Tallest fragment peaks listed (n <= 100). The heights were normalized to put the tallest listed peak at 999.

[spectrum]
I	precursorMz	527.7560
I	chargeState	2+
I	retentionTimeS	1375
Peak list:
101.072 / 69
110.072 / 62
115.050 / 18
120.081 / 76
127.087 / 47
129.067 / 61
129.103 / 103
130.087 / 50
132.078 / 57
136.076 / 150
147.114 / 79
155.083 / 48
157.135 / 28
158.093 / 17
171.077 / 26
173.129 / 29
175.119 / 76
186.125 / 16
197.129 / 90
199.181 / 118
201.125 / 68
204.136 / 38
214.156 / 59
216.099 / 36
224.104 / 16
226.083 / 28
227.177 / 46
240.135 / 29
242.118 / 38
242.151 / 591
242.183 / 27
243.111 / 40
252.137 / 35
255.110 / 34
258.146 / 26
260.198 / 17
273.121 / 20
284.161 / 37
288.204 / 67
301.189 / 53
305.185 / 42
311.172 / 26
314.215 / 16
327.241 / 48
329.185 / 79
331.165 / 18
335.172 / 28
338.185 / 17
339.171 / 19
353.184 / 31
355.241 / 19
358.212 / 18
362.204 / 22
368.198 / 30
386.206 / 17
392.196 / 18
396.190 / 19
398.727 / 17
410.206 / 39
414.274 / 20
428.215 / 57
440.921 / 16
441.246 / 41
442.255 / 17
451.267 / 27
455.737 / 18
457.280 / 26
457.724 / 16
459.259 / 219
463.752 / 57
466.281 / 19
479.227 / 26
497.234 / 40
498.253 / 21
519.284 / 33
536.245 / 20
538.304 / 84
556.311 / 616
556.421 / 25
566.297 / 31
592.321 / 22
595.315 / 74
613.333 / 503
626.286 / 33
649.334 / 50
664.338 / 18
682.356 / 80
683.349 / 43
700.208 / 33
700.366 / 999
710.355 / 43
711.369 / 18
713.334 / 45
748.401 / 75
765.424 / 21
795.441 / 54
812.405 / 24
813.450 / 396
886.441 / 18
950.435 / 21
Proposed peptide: NQVM(+15.99)DLYR
Conf.: 90%
Modified residues: oxidation on M4
Calculated monoisotopic mass: 1053.4913 Da
Mass error: +5.8 ppm
Share of listed intensity explained: 9%
Cleavages seen: 6 of 7
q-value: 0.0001
From protein: UPF0744 protein YSC83 (YSC83, P32792)
Residues: 124-131
Precursor neutral mass: 1053.497 Da
Order taken from the database: N1-Q2
Ions assigned: 136.076 imm Y | 175.119 y1 | 748.401 y6-CH4SO | 101.072 imm Q | 649.334 y5-CH4SO | 713.334 y5 | 243.111 b2 | 566.297 y4 | 226.083 b2-NH3 | 451.267 y3 | 812.405 y6 | 338.185 y2 | 158.093 y1-NH3
Further peaks fit a co-eluting peptide: GAILSGPPGTGK (2+, m/z 527.80): 129.067 b2 | 147.114 y1 | 204.136 y2 | 242.151 b3 | 305.185 y3 | 362.204 y4 | 459.259 y5 | 556.311 y6 | 613.333 y7 | 700.366 y8 | 813.450 y9

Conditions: The sample comes from Saccharomyces cerevisiae. Recorded for this sample: material: mitochondria; genotype: fmp40 deletion; method: Orbitrap Exploris 480, DDA positive mode. The sample was digested using trypsin. MS2 fragmentation method: HCD.